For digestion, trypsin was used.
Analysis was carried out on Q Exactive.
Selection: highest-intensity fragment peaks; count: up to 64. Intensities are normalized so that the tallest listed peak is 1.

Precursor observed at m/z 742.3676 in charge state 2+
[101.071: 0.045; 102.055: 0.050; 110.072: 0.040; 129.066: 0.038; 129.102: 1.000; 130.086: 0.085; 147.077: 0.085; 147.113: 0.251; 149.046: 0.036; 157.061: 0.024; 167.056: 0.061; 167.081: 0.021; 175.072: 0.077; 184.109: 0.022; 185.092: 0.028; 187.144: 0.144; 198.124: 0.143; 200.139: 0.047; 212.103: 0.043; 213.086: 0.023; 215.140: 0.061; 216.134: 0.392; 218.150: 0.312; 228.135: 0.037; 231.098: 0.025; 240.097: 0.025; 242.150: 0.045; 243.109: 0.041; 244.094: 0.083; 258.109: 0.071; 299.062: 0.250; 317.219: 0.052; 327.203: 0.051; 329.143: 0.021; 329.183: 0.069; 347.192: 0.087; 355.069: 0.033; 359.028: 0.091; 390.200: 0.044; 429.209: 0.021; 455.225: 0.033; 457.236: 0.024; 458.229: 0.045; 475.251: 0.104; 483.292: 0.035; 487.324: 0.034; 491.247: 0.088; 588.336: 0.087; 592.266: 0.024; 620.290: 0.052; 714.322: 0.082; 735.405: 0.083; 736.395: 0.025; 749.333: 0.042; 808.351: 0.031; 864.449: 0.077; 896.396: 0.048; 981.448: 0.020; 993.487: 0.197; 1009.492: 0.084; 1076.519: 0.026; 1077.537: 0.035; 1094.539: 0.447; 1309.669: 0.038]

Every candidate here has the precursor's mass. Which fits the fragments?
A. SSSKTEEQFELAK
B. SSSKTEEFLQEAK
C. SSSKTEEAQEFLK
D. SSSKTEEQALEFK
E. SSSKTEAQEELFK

B, sequence SSSKTEEFLQEAK.

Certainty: 99%
Peak assignments:
ion	m/z
immonium Q	101.071
immonium E	102.055
y1-H2O	129.102
y1-NH3	130.086
a2	147.077
y1	147.113
b2-H2O	157.061
b2	175.072
int. SK-H2O	198.124
y2-H2O	200.139
int. TE-H2O	213.086
int. SK	216.134
y2	218.150
int. TE	231.098
int. QE-H2O	240.097
int. LQ	242.150
b3-H2O	244.094
int. QE	258.109
y3-H2O	329.183
y3	347.192
b4	390.200
y4-NH3	458.229
y4	475.251
b5	491.247
y5	588.336
b6	620.290
y6	735.405
b7	749.333
y7	864.449
b8	896.396
y8	993.487
b9	1009.492
y9-H2O	1076.519
y9	1094.539
y11	1309.669